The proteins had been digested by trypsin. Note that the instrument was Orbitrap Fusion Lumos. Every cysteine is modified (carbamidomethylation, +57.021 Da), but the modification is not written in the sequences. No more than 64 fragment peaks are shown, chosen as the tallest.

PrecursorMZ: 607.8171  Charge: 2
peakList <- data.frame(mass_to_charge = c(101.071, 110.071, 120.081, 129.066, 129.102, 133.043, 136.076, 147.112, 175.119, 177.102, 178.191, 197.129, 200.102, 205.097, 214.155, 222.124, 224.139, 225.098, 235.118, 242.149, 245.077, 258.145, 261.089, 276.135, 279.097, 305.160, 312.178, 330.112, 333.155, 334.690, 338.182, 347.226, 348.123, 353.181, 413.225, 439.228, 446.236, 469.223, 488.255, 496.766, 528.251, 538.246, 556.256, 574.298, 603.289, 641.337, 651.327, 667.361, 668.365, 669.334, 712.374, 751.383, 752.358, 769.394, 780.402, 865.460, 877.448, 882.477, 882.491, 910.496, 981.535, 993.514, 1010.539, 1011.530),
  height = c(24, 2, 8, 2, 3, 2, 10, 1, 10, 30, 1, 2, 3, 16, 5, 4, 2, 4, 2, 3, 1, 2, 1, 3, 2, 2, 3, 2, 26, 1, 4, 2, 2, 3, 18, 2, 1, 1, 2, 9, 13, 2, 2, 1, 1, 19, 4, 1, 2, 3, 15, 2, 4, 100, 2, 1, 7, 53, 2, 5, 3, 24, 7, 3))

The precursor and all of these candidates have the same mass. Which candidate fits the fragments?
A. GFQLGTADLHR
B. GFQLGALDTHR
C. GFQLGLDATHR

Answer: B

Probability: 99%
Explained peaks:
101.071: imm(Q)
110.071: imm(H)
120.081: imm(F)
129.066: internal-GA
175.119: y1
177.102: a2
205.097: b2
214.155: internal-QL-CO
242.149: internal-QL
276.135: internal-FQ
305.160: a3
312.178: y2
333.155: b3
413.225: y3
446.236: b4
496.766: y9-H2O(2+)
528.251: y4
574.298: b6
641.337: y5
712.374: y6
751.383: y7-H2O
769.394: y7
865.460: y8-NH3
882.477: y8
993.514: y9-NH3
1010.539: y9